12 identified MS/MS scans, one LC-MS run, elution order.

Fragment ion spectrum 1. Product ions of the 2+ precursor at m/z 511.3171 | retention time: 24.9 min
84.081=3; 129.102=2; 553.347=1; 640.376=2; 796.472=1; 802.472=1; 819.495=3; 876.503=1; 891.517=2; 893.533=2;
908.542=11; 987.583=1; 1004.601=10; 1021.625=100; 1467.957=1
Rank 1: KPRSPPRAL
How sure: high
Other contenders: nothing close
Monoisotopic mass: 1020.6192 Da
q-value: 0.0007
Peak assignments: imm(K-NH3) = 84.08; y5 = 553.35; y6 = 640.38; y7 = 796.47; b7-NH3 = 802.47; b7 = 819.50; y8-NH3 = 876.50; y8 = 893.53; precursor = 1021.63

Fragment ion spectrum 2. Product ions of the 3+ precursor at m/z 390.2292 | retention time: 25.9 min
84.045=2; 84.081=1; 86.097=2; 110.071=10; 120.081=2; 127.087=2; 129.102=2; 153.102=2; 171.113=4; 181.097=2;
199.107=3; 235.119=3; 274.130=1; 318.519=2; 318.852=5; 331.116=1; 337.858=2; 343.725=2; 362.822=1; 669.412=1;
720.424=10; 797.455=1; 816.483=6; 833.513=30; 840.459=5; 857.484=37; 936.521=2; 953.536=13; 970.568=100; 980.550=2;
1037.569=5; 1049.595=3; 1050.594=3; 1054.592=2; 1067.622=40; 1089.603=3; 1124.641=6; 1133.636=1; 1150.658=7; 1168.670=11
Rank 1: TPHFNRKRL
How sure: very high
Other contenders: nothing close
Monoisotopic mass: 1167.6625 Da
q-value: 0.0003
Peak assignments: imm(K-NH3) = 84.08; imm(L/I) = 86.10; imm(H) = 110.07; imm(F) = 120.08; a2 = 171.11; b2-H2O = 181.10; b2 = 199.11; PH internal = 235.12; y5++ = 343.73; y5-NH3 = 669.41; y6-NH3 = 816.48; y6 = 833.51; y7-NH3 = 953.54; y7 = 970.57; b8 = 1037.57; y8-NH3 = 1050.59; y8 = 1067.62; precursor = 1168.67

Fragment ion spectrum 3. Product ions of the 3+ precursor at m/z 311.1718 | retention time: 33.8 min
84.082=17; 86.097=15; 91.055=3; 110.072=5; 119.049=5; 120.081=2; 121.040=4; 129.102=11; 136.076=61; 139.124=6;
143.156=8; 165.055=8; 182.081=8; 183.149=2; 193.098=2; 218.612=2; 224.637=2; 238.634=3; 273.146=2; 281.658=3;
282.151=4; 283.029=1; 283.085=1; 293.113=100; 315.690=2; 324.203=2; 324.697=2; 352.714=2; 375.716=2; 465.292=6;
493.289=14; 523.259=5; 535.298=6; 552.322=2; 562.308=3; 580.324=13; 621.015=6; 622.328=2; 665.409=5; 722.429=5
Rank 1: KVAGHSLGY
How sure: high
Other contenders: nothing close
Monoisotopic mass: 930.4923 Da
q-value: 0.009
Peak assignments: imm(K-NH3) = 84.08; imm(L/I) = 86.10; imm(H) = 110.07; imm(Y) = 136.08; y1 = 182.08; b5-NH3++ = 238.63; b6-H2O++ = 281.66; b6-NH3++ = 282.15; b8++ = 375.72; a5 = 465.29; b5 = 493.29; a6 = 552.32; b6-H2O = 562.31; b6 = 580.32

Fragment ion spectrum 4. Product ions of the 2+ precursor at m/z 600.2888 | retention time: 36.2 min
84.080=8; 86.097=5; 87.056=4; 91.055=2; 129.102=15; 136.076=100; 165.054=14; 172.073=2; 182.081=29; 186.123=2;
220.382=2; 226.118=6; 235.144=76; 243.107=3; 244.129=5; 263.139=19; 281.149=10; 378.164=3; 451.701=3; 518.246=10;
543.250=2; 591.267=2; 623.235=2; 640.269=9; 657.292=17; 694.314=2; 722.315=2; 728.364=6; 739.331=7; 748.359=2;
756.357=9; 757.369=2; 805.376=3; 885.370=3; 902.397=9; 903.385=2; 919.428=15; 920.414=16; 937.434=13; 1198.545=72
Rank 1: VYDQQREVY
How sure: high
Other contenders: nothing close
Monoisotopic mass: 1198.5619 Da
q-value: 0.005
Peak assignments: imm(Y) = 136.08; y1 = 182.08; a2 = 235.14; b2 = 263.14; y2 = 281.15; b3 = 378.16; b7-NH3++ = 451.70; y6-NH3 = 805.38; b7-NH3 = 902.40; b7 = 919.43; y7-NH3 = 920.41; y7 = 937.43

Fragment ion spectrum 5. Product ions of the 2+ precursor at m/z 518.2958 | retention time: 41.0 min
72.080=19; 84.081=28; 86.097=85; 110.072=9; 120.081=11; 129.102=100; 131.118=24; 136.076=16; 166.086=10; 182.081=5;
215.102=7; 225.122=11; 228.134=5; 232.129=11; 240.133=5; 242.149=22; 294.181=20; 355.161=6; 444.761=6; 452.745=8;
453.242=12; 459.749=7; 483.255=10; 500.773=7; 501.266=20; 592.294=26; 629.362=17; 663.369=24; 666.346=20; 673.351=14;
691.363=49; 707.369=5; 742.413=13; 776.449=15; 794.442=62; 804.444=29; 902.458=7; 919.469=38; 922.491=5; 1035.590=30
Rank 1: LQKGESVKF
How sure: very high
Other contenders: nothing close
Monoisotopic mass: 1034.5760 Da
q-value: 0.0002
Peak assignments: imm(V) = 72.08; imm(K-NH3) = 84.08; imm(L/I) = 86.10; imm(F) = 120.08; y1 = 166.09; b2-NH3 = 225.12; y4-NH3++ = 232.13; b2 = 242.15; y2 = 294.18; y8-H2O++ = 452.75; y8-NH3++ = 453.24; y5-NH3 = 592.29; y6 = 666.35; b7 = 742.41; y7 = 794.44; y8 = 922.49; precursor = 1035.59

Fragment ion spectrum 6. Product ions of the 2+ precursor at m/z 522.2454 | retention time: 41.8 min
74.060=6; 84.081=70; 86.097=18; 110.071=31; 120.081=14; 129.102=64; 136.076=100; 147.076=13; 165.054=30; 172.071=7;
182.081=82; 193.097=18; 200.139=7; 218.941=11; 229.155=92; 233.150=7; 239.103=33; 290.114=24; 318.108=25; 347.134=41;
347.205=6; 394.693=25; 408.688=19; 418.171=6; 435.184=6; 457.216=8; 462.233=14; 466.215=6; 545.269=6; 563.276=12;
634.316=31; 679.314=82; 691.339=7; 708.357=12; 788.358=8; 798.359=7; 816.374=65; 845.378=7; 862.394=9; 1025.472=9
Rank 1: KAFDTAGNGY
How sure: very high
Other contenders: nothing close
Monoisotopic mass: 1042.4720 Da
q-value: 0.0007
Peak assignments: imm(T) = 74.06; imm(K-NH3) = 84.08; imm(F) = 120.08; imm(Y) = 136.08; y1 = 182.08; b2 = 200.14; y2 = 239.10; b3 = 347.21; AFDT internal = 435.18; b4 = 462.23; b5-H2O = 545.27; b5 = 563.28; b6 = 634.32; b7 = 691.34; b8-NH3 = 788.36; b9-NH3 = 845.38; b9 = 862.39

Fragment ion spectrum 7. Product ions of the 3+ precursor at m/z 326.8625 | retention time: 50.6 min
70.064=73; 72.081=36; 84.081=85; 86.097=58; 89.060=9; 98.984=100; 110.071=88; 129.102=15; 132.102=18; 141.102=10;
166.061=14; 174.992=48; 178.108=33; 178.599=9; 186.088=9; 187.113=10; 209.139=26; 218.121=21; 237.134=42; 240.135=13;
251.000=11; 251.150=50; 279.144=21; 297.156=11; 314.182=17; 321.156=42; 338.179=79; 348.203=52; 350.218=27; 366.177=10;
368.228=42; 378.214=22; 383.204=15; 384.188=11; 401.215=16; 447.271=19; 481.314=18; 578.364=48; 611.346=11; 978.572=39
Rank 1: KQGSPIHVL
How sure: very high
Other contenders: nothing close
Monoisotopic mass: 977.5658 Da
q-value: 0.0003
Peak assignments: imm(P) = 70.06; imm(V) = 72.08; imm(K-NH3) = 84.08; imm(L/I) = 86.10; imm(H) = 110.07; y1 = 132.10; b2-NH3 = 240.14; b3-NH3 = 297.16; b3 = 314.18; PIH internal = 348.20; y3-H2O = 350.22; y3 = 368.23; b4-H2O = 383.20; b4-NH3 = 384.19; b4 = 401.22; PIHV internal = 447.27; y4 = 481.31; y5 = 578.36; b6 = 611.35; precursor = 978.57

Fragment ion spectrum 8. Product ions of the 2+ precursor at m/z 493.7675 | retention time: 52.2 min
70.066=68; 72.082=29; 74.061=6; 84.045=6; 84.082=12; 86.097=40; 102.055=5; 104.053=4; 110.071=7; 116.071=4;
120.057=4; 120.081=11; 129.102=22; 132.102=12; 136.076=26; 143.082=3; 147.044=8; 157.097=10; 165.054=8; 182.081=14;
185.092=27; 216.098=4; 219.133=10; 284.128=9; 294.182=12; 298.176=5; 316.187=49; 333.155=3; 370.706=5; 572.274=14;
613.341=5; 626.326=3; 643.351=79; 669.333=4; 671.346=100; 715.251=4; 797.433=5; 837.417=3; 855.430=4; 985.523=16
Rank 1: SPRSSGVPSL
How sure: very high
Other contenders: nothing close
Monoisotopic mass: 985.5193 Da
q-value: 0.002
Peak assignments: imm(P) = 70.07; imm(V) = 72.08; imm(L/I) = 86.10; y1 = 132.10; a2 = 157.10; b2 = 185.09; y2 = 219.13; y3-H2O = 298.18; y3 = 316.19; b6 = 572.27; a7 = 643.35; b7 = 671.35; b9-H2O = 837.42; b9 = 855.43

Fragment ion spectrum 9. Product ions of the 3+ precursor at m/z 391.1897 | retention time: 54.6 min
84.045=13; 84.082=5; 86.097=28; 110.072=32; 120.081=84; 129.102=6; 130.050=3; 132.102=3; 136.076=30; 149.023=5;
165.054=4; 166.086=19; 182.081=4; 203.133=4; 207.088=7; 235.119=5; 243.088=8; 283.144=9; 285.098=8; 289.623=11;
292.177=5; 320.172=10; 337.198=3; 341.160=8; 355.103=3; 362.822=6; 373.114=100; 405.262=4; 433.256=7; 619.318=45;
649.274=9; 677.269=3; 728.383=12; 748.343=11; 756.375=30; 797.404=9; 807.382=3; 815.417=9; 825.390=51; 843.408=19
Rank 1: RYIADHSYF
How sure: very high
Other contenders: nothing close
Monoisotopic mass: 1170.5458 Da
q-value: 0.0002
Peak assignments: imm(L/I) = 86.10; imm(H) = 110.07; imm(F) = 120.08; imm(Y) = 136.08; y1 = 166.09; a2 = 292.18; b2 = 320.17; a3 = 405.26; b3 = 433.26; b5 = 619.32; a6 = 728.38; b6 = 756.38; a7 = 815.42; b7-H2O = 825.39; b7 = 843.41

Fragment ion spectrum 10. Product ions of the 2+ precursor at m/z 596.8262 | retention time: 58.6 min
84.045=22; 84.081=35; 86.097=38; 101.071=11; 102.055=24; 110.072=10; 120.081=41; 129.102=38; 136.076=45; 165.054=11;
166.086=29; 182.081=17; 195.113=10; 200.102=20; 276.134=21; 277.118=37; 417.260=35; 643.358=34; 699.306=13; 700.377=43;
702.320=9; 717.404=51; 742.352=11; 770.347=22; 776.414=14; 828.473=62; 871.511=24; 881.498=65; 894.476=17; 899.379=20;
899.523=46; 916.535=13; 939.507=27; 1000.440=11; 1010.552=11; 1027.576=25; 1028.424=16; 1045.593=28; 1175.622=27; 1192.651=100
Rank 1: RIFPEGKAQF
How sure: very high
Other contenders: nothing close
Monoisotopic mass: 1191.6400 Da
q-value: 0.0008
Peak assignments: imm(E-H2O) = 84.05; imm(K-NH3) = 84.08; imm(L/I) = 86.10; imm(Q) = 101.07; imm(E) = 102.06; imm(F) = 120.08; y1 = 166.09; AQ internal = 200.10; y2-H2O = 276.13; y2-NH3 = 277.12; b3 = 417.26; b5 = 643.36; b6 = 700.38; b7 = 828.47; b8-H2O = 881.50; b9 = 1027.58; precursor = 1192.65

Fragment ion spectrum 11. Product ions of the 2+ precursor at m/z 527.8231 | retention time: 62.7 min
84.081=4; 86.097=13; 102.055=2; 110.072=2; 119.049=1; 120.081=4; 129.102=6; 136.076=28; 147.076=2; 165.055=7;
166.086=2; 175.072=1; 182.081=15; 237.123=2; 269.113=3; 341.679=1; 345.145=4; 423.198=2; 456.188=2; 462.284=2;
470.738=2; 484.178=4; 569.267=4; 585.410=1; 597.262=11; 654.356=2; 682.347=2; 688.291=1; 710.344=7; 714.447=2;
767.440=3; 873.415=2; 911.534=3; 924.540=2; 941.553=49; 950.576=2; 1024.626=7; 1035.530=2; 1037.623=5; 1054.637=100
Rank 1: SPREALIRL
How sure: high
Other contenders: nothing close
Monoisotopic mass: 1053.6295 Da
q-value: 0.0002
Peak assignments: imm(L/I) = 86.10; imm(E) = 102.06; b8++ = 462.28; y5 = 585.41; b6 = 654.36; y6 = 714.45; b7 = 767.44; y8-NH3 = 950.58; precursor = 1054.64

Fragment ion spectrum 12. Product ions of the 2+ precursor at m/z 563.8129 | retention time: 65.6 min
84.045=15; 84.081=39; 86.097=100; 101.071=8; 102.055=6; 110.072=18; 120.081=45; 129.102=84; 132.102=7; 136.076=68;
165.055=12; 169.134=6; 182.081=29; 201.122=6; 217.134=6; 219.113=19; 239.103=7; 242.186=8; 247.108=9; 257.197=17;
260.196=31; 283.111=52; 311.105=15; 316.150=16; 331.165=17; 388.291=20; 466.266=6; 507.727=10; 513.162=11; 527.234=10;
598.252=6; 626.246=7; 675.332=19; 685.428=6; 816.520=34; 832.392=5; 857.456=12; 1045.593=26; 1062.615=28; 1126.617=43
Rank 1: M(+15.99)YSDLIKKI
How sure: very high
Other contenders: nothing close
Monoisotopic mass: 1125.6104 Da
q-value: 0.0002
Peak assignments: imm(K-NH3) = 84.08; imm(L/I) = 86.10; y1 = 132.10; imm(Y) = 136.08; y2-H2O = 242.19; b2-CH4SO = 247.11; y2 = 260.20; a2 = 283.11; b2 = 311.11; SDL internal = 316.15; y3 = 388.29; b4 = 513.16; a5 = 598.25; b5 = 626.25; b6-CH4SO = 675.33; y7 = 816.52; precursor = 1126.62

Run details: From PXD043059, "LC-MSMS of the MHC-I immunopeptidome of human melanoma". Organism: Homo sapiens. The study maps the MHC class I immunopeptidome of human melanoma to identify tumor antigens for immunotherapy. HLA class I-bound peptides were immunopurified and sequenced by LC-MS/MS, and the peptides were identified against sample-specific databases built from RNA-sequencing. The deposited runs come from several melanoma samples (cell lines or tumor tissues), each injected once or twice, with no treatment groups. The sample: extract: MHC class I immunoprecipitated peptides. Which protease was used? None; the peptides were measured undigested. Tandem mass spectra were obtained on orbitrap.